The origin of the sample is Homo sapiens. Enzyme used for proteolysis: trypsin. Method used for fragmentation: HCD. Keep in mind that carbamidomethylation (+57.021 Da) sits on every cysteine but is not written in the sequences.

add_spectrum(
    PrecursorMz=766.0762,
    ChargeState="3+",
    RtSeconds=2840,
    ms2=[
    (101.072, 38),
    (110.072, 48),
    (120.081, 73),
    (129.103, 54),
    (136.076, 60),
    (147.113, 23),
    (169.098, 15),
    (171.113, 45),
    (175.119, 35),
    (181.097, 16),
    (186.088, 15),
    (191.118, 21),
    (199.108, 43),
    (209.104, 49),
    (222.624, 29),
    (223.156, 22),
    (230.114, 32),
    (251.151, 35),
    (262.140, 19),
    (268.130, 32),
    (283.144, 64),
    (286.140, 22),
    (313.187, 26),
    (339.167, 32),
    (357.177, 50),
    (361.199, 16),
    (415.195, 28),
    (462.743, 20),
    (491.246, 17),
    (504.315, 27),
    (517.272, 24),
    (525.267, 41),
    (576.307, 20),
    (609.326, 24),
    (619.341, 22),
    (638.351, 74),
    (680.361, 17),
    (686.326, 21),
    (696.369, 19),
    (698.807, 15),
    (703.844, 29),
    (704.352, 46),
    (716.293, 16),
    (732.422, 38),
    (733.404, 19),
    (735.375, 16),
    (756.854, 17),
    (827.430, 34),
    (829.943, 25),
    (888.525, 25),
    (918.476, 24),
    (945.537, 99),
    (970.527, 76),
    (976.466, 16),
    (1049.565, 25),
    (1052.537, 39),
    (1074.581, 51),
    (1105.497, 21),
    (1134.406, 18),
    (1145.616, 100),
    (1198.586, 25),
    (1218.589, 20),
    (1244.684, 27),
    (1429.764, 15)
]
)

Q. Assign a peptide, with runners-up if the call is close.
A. PTSAPAITQGQVAEGGVLDASAKK (0.99)

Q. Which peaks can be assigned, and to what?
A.
- y1, 147.113
- y5, 504.315
- y6, 619.341
- y7, 732.422
- y10, 945.537
- y11, 1074.581
- y12, 1145.616
- y13, 1244.684
- y15, 1429.764
- y17^2, 829.943
- y20^2, 970.527
- y22^2, 1049.565
- b2, 199.108
- b3, 286.140
- b4, 357.177
- b6, 525.267
- b7, 638.351
- b11, 1052.537
- y1-H2O, 129.103
- b2-H2O, 181.097
- b3-H2O, 268.130
- b4-H2O, 339.167
- a2, 171.113
- int. AP, 169.098
- int. QG, 186.088
- int. TQ, 230.114
- int. TQGQ, 415.195
- Imm-Q, 101.072

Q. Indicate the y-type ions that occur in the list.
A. y1, y5, y6, y7, y10, y11, y12, y13, y15, y17, y20 and y22.

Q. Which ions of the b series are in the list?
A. b2, b3, b4, b6, b7 and b11.

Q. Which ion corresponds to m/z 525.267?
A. m/z: 525.267 | Ion: b6 | Description: the first 6 residues (PTSAPA), charge 1+